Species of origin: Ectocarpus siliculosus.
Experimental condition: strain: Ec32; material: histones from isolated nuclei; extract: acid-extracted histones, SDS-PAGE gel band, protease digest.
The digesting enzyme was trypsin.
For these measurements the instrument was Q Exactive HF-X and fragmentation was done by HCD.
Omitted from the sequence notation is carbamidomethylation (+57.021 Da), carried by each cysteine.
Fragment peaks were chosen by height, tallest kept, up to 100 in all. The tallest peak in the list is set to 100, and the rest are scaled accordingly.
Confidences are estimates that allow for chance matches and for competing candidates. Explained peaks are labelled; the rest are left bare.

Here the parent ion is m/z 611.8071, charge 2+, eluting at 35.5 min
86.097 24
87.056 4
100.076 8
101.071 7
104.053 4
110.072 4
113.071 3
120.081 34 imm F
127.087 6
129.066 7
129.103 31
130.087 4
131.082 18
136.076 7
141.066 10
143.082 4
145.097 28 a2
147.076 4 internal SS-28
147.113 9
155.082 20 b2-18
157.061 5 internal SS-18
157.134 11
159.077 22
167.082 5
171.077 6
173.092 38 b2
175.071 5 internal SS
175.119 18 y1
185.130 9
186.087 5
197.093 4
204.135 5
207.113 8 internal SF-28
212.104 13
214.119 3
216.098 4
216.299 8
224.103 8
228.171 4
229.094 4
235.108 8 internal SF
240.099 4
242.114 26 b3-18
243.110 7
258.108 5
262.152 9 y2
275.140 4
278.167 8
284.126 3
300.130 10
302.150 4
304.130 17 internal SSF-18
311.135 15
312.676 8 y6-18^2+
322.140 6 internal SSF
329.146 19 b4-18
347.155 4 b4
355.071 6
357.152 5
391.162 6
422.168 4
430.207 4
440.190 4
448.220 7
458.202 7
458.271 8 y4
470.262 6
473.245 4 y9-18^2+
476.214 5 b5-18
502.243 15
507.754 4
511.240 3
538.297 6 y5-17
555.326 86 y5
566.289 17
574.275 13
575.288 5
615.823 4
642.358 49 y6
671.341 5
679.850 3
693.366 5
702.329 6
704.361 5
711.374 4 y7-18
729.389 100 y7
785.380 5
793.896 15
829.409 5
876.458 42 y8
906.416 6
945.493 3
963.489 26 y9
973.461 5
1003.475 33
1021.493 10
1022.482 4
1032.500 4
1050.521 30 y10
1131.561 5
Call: ATSSFSSPPVSR (prob. 99%)
Modifications: none; Molecular formula: C52H83N15O19; Theoretical neutral mass: 1221.5990 Da; Precursor mass error: +0.6 ppm; Matched intensity: 53%; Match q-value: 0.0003; Organism: Ectocarpus siliculosus; Observed mass: 1221.600 Da